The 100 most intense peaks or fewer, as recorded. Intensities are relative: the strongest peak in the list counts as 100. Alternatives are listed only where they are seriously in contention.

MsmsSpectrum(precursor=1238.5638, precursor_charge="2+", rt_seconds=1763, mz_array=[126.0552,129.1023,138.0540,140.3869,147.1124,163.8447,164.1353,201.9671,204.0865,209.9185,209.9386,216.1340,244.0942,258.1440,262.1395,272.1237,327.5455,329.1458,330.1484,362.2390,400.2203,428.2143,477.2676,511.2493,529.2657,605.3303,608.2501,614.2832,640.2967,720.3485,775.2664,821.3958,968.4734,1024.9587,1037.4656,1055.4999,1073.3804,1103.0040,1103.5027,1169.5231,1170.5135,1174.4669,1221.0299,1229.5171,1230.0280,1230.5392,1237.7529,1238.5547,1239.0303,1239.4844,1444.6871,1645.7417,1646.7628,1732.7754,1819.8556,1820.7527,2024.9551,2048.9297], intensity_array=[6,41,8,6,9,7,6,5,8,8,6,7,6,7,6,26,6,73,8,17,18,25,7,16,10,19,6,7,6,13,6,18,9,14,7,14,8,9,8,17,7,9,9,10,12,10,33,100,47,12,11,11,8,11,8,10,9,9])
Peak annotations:
| m/z | ion |
|---|---|
| 147.1124 | y1+ +K |
| 362.2390 | y3+ +SK |
| 477.2676 | y4+ +D |
| 605.3303 | y5+ +Q |
| 720.3485 | y6+ +D |
| 821.3958 | y7+ +T |
| 968.4734 | y8+ +F |
| 1055.4999 | y9+ +S |
| 1645.7417 | y14+ |
| 1732.7754 | y15+ +S |
| 2048.9297 | y18+ +TQS |
| 1024.9587 | y18++ |
| 1103.0040 | y20++ +GV |
| 272.1237 | b2+ +[Carbamidomethyl]-VD |
| 329.1458 | b3+ +G |
| 428.2143 | b4+ +V |
| 529.2657 | b5+ +T |
| 511.2493 | b5-H2O+ |
| 640.2967 | b6-NH3+ |
| 129.1023 | a1+ |
| 400.2203 | a4+ |
| 216.1340 | internal-SK |
| 244.0942 | internal-DQ |
| 258.1440 | internal-GVT |
| 330.1484 | b3+ M+1 |
| 1103.5027 | y20++ M+1 |
Rank 1: [Carbamidomethyl]-VDGVTQSSSNFQNSFTDQDSKK, probability 0.65 / VD[Carbamidomethyl]GVTQSSSNFQNSFTDQDSKK, probability 0.10 / something else, probability 0.25
The peaks do not settle the modification site.

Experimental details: Proteolytic enzyme: trypsin. Precursors were fragmented using HCD; instrument: Q Exactive HF.